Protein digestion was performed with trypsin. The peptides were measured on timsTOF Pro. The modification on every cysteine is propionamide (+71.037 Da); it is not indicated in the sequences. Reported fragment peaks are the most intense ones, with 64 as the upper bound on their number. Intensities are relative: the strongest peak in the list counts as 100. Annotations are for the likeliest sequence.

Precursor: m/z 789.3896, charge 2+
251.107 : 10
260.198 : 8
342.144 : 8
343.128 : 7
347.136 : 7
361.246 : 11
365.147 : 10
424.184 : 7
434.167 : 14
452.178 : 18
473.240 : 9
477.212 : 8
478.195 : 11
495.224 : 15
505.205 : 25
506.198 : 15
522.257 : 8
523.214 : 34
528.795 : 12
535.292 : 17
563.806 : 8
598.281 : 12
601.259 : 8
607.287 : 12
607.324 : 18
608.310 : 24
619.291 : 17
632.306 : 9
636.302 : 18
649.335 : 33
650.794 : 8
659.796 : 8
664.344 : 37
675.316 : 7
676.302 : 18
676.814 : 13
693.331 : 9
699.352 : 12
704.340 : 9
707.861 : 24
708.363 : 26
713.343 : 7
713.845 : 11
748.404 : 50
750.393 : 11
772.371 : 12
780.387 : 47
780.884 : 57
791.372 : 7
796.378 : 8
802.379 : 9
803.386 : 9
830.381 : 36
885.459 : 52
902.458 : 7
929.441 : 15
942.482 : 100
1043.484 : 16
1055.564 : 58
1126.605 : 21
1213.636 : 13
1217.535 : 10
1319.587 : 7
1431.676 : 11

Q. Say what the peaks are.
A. y2 260.198 | y3 361.246 | y4 535.292 | y5 649.335 | y6 748.404 | y7 885.459 | y8 942.482 | y9 1055.564 | y10 1126.605 | y10++ 563.806 | y11 1213.636 | y11++ 607.324 | y12++ 664.344 | y13++ 707.861 | b2 251.107 | b3 365.147 | b4 452.178 | b5 523.214 | b6 636.302 | b7 693.331 | b8 830.381 | b9 929.441 | b10 1043.484 | b10++ 522.257 | b11 1217.535 | b12++ 659.796 | b13 1431.676 | y5-NH3 632.306 | y13-NH3++ 699.352 | b3-H2O 347.136 | b4-H2O 434.167 | b5-H2O 505.205 | b7-H2O 675.316 | b7-NH3 676.302 | b12-H2O++ 650.794 | a4 424.184 | a5 495.224 | precursor-H2O++ 780.387 | precursor-NH3++ 780.884 | y13++ iso1 708.363

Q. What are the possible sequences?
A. YSNSALGHVNCTIK
Probability correct: 99%

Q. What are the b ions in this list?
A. b2, b3, b4, b5, b6, b7, b8, b9, b10, b11, b12 and b13.

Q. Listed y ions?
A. y2, y3, y4, y5, y6, y7, y8, y9, y10, y11, y12 and y13.

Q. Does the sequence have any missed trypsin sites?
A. Zero.

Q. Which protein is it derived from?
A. Reticulon-4 (RTN4, Q9NQC3), residues 1091 to 1104.